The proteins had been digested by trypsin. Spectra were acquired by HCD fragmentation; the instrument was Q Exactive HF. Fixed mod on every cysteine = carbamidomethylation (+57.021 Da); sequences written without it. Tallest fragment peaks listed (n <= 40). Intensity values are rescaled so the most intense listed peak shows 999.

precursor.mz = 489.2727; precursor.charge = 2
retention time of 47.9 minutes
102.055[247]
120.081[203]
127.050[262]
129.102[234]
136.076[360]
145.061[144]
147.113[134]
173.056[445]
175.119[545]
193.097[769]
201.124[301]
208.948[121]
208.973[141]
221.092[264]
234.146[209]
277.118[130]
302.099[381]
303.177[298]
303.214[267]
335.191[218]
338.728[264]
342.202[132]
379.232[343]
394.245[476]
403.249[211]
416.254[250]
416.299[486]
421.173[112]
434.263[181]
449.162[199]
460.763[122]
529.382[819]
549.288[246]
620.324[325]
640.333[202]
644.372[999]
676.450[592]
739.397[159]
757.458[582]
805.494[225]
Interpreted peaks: y1 (175.119), y2 (303.214), y3 (416.299), y4 (529.382), y5 (676.450), y5++ (338.728), y6 (805.494), y6++ (403.249), y7++ (460.763), b2 (173.056), b3 (302.099), b4 (449.162), y6-H2O++ (394.245), a2 (145.061), a4 (421.173), internal-EF (277.118), imm(E) (102.055), imm(F) (120.081)
Possible identities:
- GDEFIIKR - 99%
PTMs: none
Calculated mass: 976.5342 Da
Share of listed intensity explained: 47%
Backbone bonds with an ion: 7 of 7
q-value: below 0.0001
Source protein: GTPase Era (era, A0A3S6QUJ4)
Position in protein: 103-110
Measured neutral mass: 976.531 Da